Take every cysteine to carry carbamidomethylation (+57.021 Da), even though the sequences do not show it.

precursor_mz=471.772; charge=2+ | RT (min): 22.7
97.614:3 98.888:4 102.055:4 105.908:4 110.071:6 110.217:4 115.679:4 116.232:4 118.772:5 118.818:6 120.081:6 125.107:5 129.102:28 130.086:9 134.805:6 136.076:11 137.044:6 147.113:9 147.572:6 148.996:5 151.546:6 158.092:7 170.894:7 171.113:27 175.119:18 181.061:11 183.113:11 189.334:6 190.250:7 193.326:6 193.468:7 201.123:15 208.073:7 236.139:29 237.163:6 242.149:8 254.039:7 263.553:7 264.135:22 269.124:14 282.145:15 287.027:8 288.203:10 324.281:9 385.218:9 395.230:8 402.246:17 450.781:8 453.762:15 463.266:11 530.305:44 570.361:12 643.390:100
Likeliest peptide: (+42.01)-EKLQNLR, probability 95%
Theoretical neutral mass: 941.5294 Da | Share of listed intensity explained: 37% | Backbone bonds with an ion: 5 of 6 | Precursor neutral mass: 941.529 Da | Order taken from the database: E1-K2
Annotated peaks: imm E (102.055); y1-NH3 (158.092); y1 (175.119); b2-H2O (282.145); y2 (288.203); y3-NH3 (385.218); b3-H2O (395.230); y3 (402.246); y4 (530.305); y5 (643.390)

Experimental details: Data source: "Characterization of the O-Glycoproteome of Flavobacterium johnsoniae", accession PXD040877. Source organism: Flavobacterium johnsoniae UW101. Sample conditions: strain: UW101; extract: SDS-PAGE gel bands, trypsin digest. The peptides result from digestion with trypsin. The peptides were measured on Orbitrap Fusion Lumos.